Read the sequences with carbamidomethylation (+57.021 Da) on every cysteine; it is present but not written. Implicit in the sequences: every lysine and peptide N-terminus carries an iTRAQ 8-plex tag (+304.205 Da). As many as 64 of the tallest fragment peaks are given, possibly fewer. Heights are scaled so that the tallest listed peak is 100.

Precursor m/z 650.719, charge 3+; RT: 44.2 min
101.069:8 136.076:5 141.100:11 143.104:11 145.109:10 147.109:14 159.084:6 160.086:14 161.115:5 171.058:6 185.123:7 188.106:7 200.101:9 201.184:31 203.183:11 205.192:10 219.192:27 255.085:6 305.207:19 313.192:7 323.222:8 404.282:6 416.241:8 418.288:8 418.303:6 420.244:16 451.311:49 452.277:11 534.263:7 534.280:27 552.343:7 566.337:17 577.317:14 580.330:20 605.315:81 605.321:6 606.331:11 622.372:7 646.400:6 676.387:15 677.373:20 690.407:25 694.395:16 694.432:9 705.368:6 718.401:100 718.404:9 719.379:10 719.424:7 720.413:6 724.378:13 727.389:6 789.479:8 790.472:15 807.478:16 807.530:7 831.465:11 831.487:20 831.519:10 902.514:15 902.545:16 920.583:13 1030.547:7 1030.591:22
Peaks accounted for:
101.069  Q immonium
420.244  b(1)
451.311  y(1)
452.277  y(5)-NH3^2+
534.280  b(2)
566.337  y(2)
577.317  a(3)
605.321  b(3)
676.387  y(3)-H2O
677.373  y(3)-NH3
690.407  a(4)
694.395  y(3)
718.404  b(4)
789.479  y(4)-H2O
790.472  y(4)-NH3
807.478  y(4)
831.487  b(5)
902.514  b(6)
902.545  y(5)-H2O
920.583  y(5)
1030.591  b(7)
Candidates, best first:
1. DNALLAQLIQDK (confidence 0.99)
Explained intensity: 38%
Cleavages seen: 11 of 11
Source protein: Syntaxin-binding protein 1 (Stxbp1, O08599)
Species: Mus musculus
Precursor neutral mass: 1949.135 Da

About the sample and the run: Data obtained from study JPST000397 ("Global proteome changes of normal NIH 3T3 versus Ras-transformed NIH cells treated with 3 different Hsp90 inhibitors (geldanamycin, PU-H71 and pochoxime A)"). organism=Mus musculus. Conditions of this sample: material: cultured fibroblast cells; time: 24 h treatment; medium: DMEM with 10% fetal bovine serum; mixed in run: normal NIH-3T3 and Ras-transformed NIH-3T3 cells treated with vehicle (DMSO), geldanamycin, PU-H71 or pochoxime A. The digesting enzyme was trypsin. The instrument in this experiment was TripleTOF 5600.